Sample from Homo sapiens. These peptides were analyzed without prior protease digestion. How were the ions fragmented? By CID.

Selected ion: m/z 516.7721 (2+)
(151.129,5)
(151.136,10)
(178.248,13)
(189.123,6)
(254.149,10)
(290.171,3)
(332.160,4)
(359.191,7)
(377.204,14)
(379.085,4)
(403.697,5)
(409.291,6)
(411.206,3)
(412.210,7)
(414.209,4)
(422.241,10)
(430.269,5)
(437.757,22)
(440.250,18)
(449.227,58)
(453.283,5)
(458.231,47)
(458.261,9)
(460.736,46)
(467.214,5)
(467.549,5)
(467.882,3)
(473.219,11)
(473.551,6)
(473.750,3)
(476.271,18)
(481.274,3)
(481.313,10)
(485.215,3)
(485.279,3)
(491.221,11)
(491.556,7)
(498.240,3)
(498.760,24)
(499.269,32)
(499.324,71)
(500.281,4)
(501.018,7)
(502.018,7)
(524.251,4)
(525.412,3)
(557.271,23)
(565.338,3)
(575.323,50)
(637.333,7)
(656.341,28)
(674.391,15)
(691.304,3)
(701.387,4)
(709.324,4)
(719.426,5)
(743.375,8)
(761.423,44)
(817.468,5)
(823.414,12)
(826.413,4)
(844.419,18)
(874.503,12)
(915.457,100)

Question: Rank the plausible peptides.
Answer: YPAPQVSTAV 99%

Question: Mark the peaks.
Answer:
mz,ion
189.123,y2
290.171,y3
332.160,b3
359.191,y4-H2O
377.204,y4
411.206,b4-H2O
458.261,y5-H2O
476.271,y5
557.271,b5
656.341,b6
701.387,y7
743.375,b7
826.413,b8-H2O
844.419,b8
915.457,b9

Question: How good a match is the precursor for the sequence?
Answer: Compared with the calculated m/z (516.7717), the error amounts to +0.9 ppm.

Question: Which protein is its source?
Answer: Tubulin alpha-1A chain (TUBA1A, Q71U36), residues 172 to 181; number of other genes with the same peptide: 6.

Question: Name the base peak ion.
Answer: m/z 915.457 corresponds to b9, i.e. the first 9 residues (YPAPQVSTA), charge 1+.